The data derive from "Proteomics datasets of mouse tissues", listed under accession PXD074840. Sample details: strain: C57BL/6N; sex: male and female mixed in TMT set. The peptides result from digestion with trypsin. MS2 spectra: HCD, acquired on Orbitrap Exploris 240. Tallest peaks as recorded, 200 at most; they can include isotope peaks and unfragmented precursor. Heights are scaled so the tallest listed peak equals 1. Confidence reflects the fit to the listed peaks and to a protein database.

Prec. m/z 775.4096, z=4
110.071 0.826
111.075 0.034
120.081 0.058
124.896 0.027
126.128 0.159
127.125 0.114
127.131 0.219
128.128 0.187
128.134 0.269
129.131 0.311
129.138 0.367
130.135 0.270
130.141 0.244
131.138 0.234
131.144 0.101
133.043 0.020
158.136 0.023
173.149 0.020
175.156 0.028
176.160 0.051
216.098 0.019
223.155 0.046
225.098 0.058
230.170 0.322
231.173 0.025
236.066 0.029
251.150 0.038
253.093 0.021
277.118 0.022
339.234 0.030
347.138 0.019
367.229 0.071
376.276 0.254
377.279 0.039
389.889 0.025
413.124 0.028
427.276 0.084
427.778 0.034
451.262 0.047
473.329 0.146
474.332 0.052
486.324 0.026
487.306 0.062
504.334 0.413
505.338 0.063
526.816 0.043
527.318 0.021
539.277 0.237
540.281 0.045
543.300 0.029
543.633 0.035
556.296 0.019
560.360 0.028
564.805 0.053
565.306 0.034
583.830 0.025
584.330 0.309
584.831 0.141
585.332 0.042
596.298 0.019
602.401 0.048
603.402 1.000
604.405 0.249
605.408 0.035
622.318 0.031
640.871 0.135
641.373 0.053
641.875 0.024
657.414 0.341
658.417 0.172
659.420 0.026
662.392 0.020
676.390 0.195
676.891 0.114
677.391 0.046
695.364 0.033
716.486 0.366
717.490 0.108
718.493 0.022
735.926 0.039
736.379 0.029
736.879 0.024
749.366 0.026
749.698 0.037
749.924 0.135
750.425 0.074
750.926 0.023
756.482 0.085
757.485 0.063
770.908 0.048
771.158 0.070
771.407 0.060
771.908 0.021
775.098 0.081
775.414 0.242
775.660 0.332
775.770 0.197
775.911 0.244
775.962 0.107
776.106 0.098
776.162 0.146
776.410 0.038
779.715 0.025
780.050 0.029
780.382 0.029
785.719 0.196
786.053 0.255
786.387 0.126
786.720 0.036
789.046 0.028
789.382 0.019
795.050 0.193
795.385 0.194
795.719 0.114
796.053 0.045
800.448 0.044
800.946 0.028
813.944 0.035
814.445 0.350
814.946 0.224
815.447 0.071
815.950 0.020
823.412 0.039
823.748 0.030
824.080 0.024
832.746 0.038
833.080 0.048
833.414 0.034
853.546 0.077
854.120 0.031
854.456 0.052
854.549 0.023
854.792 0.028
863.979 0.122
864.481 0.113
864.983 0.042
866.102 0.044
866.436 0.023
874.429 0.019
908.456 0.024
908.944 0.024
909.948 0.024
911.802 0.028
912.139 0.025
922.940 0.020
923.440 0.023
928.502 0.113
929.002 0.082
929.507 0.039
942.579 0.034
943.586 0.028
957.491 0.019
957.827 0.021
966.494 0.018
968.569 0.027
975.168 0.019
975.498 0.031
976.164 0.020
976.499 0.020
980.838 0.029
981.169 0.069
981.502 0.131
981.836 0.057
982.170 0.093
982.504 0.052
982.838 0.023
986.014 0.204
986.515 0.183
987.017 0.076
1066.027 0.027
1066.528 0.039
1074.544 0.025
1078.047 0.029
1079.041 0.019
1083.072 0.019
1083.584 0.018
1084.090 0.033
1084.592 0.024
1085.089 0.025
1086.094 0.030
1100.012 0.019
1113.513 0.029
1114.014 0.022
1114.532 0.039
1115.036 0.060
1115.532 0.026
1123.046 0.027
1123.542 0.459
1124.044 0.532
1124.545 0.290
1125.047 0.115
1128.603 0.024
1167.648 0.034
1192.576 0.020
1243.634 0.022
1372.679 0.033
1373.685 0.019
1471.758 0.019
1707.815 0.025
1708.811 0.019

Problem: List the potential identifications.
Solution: [TMT6plex]-HGDGVK[TMT6plex]DIAFEVEDC[Carbamidomethyl]DHIVQK[TMT6plex] (0.99)

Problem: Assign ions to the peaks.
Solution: imm. H 110.071; imm. H M+1 111.075; imm. F 120.081; reporter ion 126.128; reporter ion 127.125; reporter ion 127.131; reporter ion 128.128; reporter ion 128.134; reporter ion 129.131; reporter ion 129.138; reporter ion 130.135; reporter ion 130.141; reporter ion 131.138; reporter ion 131.144; imm. C(cam) 133.043; internal HI-CO 223.155; internal DH-CO 225.098; whole tag 230.170; whole tag M+1 231.173; internal HI 251.150; internal DH 253.093; internal FE 277.118; a1+ 339.234; b1+ 367.229; y1+ 376.276; y1+ M+1 377.279; b7+++ 389.889; internal C[Carbamidomethyl]DH 413.124; y5++ 427.276; y5++ M+1 427.778; b9+++ 451.262; y2-H2O+ 486.324; y2-NH3+ 487.306; y2+ 504.334; y2+ M+1 505.338; b6++ 526.816; b6++ M+1 527.318; b3+ 539.277; b3+ M+1 540.281; b11+++ 543.300; b11+++ M+1 543.633; y7-NH3++ 556.296; y7++ 564.805; y7++ M+1 565.306; b7++ 584.330; b7++ M+1 584.831; b7++ M+2 585.332; b4+ 596.298; y3+ 603.402; y3+ M+1 604.405; y3+ M+2 605.408; y8++ 622.318; b8++ 640.871; b8++ M+1 641.373; b8++ M+2 641.875; internal K[TMT6plex]DIA 657.414; internal K[TMT6plex]DIA M+1 658.417; internal K[TMT6plex]DIA M+2 659.420; b9++ 676.390; b9++ M+1 676.891; b9++ M+2 677.391; b5+ 695.364; y4+ 716.486; y4+ M+1 717.490; y4+ M+2 718.493; y10++ 736.379; y10++ M+1 736.879; b16+++ 749.366; b16+++ M+1 749.698; b10++ 749.924; b10++ M+1 750.425; b10++ M+2 750.926; precursor-H2O++++ 770.908; precursor-NH3++++ 771.158; precursor-NH3++++ M+1 771.407; precursor++++ 775.414; precursor++++ M+1 775.660; precursor++++ M+2 775.911; precursor++++ M+3 776.162; b17+++ 795.050; b17+++ M+1 795.385; b17+++ M+2 795.719; b17+++ M+3 796.053; b11++ 814.445; b11++ M+1 814.946; b11++ M+2 815.447; b11++ M+3 815.950; b18+++ 832.746; b18+++ M+1 833.080; b18+++ M+2 833.414; y5+ 853.546; y18+++ 854.120; y18+++ M+1 854.456; y5+ M+1 854.549; y18+++ M+2 854.792; b12++ 863.979; b12++ M+1 864.481; b12++ M+2 864.983; y12++ 874.429; b20+++ 908.456; b13++ 928.502; b13++ M+1 929.002; b13++ M+2 929.507; y14-H2O++ 957.491; y14++ 966.494; y6+ 968.569; b14++ 986.014; b14++ M+1 986.515; b14++ M+2 987.017; b15++ 1066.027; b15++ M+1 1066.528; b16-H2O++ 1114.532; b16-NH3++ 1115.036; b16-NH3++ M+1 1115.532; b16++ 1123.542; b16++ M+1 1124.044; b16++ M+2 1124.545; b16++ M+3 1125.047; y7+ 1128.603; b7+ 1167.648; y8+ 1243.634; y9+ 1372.679; y9+ M+1 1373.685

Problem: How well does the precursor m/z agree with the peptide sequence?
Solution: Theoretical m/z = 775.4101, thus error = -0.6 ppm.